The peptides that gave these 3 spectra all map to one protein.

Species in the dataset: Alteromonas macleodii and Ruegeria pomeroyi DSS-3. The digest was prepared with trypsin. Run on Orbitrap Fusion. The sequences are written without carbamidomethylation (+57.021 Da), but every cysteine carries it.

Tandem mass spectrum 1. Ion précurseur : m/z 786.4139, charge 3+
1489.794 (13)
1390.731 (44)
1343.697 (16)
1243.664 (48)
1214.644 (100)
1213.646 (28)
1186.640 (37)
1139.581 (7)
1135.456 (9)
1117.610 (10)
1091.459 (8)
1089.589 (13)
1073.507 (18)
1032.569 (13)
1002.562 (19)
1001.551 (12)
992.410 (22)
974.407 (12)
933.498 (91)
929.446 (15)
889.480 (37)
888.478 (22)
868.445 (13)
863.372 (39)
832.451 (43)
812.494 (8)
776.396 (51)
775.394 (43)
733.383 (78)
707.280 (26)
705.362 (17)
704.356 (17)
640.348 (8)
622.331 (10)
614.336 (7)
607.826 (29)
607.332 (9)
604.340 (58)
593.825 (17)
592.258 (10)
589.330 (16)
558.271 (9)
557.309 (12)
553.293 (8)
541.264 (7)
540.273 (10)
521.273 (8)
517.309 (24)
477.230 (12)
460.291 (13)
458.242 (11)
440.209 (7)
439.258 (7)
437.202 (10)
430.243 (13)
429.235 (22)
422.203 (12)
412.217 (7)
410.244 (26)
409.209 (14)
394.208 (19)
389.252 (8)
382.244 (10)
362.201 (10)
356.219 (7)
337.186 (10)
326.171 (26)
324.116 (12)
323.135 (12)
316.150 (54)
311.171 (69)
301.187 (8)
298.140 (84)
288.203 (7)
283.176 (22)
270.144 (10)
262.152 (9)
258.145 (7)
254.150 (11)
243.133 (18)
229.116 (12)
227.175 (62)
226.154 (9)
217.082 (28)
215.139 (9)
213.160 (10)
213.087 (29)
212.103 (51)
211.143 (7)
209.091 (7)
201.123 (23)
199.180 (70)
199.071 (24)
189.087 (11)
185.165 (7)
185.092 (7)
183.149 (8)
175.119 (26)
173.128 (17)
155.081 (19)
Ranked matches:
* DTVIEPNVVFGPGVTVESGATIR: firm
Peaks accounted for: 933.498 = y9, 298.140 = b3-H2O, 733.383 = y7, 311.171 = int PNV, 604.340 = y6, 316.150 = b3, 212.103 = int GPG, 1243.664 = y13, 1390.731 = y14, 832.451 = y8, 1186.640 = y12, 217.082 = b2, 175.119 = y1, 517.309 = y5, 199.071 = b2-H2O, 429.235 = b4, 593.825 = y12++, 868.445 = b8, 1089.589 = y11, 1489.794 = y15, 1032.569 = y10, 460.291 = y4, 557.309 = int PNVVF, 189.087 = a2, 254.150 = int PGV, 622.331 = y13++, 558.271 = b5, 389.252 = y3, 439.258 = int VIEP, 258.145 = int GVT, 288.203 = y2
Another precursor seems to contribute: VNDGPFEGFDGMVEGVDDDSQK, 3+, precursor 786.33. Ions: 362.201 = y3, 477.230 = y4, 592.258 = y5, 707.280 = y6, 863.372 = y8, 992.410 = y9

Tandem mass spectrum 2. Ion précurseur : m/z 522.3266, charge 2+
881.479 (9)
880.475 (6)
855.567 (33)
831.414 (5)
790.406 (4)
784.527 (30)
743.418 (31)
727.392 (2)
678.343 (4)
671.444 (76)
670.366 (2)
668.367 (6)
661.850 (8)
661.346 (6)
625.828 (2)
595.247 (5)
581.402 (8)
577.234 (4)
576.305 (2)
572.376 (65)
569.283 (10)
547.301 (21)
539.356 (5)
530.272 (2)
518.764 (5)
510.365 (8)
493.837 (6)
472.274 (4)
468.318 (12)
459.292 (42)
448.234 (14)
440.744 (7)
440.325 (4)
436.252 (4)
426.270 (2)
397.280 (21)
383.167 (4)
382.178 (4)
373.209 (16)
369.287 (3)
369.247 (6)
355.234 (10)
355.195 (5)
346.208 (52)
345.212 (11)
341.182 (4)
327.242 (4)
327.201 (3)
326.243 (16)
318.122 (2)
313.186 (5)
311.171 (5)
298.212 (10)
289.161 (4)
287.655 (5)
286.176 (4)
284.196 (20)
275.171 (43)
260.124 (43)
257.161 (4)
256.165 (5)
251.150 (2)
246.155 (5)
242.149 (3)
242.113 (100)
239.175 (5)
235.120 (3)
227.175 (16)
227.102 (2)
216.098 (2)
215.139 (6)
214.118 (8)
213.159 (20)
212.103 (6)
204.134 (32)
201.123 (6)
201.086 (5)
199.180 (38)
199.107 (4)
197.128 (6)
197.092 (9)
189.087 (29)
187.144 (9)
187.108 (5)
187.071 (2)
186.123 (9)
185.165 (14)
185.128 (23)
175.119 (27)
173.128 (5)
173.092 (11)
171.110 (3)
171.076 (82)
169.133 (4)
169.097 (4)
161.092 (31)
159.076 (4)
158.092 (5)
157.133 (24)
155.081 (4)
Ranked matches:
* STALVILAAGK: firm
Peaks accounted for: 242.113 = b3-H2O, 171.076 = b2-H2O, 671.444 = y7, 572.376 = y6, 346.208 = y4, 260.124 = b3, 275.171 = y3, 459.292 = y5, 199.180 = int IL-CO, 855.567 = y9, 204.134 = y2, 161.092 = a2, 784.527 = y8, 189.087 = b2, 157.133 = int AL-CO, 185.128 = int AL, 397.280 = int ALVI, 213.159 = int LV, 284.196 = int ALV, 373.209 = b4, 227.175 = int IL, 326.243 = int LVI, 185.165 = int LV-CO, 345.212 = a4, 173.092 = int TA, 298.212 = int ILA, 186.123 = y2-H2O, 369.247 = int ILAA, 355.195 = b4-H2O, 256.165 = int LAA, 313.186 = int LAAG, 187.108 = y2-NH3, 286.176 = int TAL, 472.274 = b5, 257.161 = y3-H2O, 155.081 = int TA-H2O

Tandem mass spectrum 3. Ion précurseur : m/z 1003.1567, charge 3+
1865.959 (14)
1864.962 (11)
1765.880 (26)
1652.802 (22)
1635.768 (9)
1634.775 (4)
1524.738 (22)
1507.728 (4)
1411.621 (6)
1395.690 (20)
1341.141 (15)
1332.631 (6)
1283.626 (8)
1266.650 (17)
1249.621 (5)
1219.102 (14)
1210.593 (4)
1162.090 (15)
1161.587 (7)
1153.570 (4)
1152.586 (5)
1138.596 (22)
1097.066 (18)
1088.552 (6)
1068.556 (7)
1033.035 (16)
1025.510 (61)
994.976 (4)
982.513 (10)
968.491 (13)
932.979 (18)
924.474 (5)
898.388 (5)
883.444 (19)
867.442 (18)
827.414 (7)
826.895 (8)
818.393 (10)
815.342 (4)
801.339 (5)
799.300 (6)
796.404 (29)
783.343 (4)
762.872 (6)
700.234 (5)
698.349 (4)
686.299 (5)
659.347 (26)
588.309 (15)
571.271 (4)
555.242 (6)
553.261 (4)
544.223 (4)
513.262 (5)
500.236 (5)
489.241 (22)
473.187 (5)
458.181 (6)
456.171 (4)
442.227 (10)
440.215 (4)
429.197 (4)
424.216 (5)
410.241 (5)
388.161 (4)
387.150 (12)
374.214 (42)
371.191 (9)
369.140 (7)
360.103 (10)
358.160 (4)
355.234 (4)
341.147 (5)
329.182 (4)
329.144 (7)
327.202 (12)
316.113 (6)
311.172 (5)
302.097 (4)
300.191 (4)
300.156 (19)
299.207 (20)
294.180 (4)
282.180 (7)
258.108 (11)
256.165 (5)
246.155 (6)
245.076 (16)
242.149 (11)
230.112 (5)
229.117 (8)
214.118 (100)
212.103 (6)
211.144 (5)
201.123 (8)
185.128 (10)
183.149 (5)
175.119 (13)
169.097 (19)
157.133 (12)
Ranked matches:
* AAALDEDEGATVVLQEEQLGTAHAVDQAR: firm
Peaks accounted for: 214.118 = b3, 1025.510 = y10, 374.214 = y3, 796.404 = y7, 1765.880 = y16, 659.347 = y6, 1524.738 = y14, 1138.596 = y11, 489.241 = y4, 1652.802 = y15, 299.207 = a4, 1395.690 = y13, 300.156 = int ALD, 883.444 = y16++, 867.442 = y8, 1097.066 = y21++, 932.979 = y17++, 1266.650 = y12, 245.076 = int DE, 1033.035 = y19++, 588.309 = y5, 1162.090 = y22++ isotope, 1341.141 = y25++, 1219.102 = y23++, 1865.959 = y17 isotope, 968.491 = y9, 175.119 = y1, 157.133 = int AL-CO, 387.150 = int QEE, 327.202 = b4, 258.108 = int QE, 1864.962 = y17, 242.149 = int LQ, 818.393 = y15-NH3++, 982.513 = y18++, 185.128 = int AL, 360.103 = int DED, 442.227 = b5, 371.191 = int LQE, 1635.768 = y15-NH3, 201.123 = int TV, 229.117 = int LD, 826.895 = y15++, 1283.626 = y24++, 369.140 = int QEE-H2O, 1161.587 = y22++, 1068.556 = y20++, 282.180 = int TVV-H2O, 246.155 = y2, 1332.631 = y25-NH3++, 1088.552 = y21-NH3++, 212.103 = int GAT-H2O, 762.872 = y14++, 500.236 = int LQEE, 473.187 = int LDED, 256.165 = int AAL, 513.262 = y10++, 1152.586 = y22-H2O++, 924.474 = y17-NH3++, 230.112 = int GAT, 686.299 = b7, 424.216 = b5-H2O, 1249.621 = y12-NH3, 300.191 = int TVV, 329.182 = int GATV, 571.271 = b6, 815.342 = b8, 358.160 = int LDE, 698.349 = y13++, 553.261 = b6-H2O, 302.097 = int DEG, 429.197 = int ALDE, 1634.775 = y15-H2O

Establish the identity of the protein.
Bifunctional protein GlmU (glmU, Q5LPQ1, Ruegeria pomeroyi).

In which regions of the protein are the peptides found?
STALVILAAGK (2-12), AAALDEDEGATVVLQEEQLGTAHAVDQAR (61-89), DTVIEPNVVFGPGVTVESGATIR (270-292).

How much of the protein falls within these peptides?
In residues: 63 of 450, or 14%.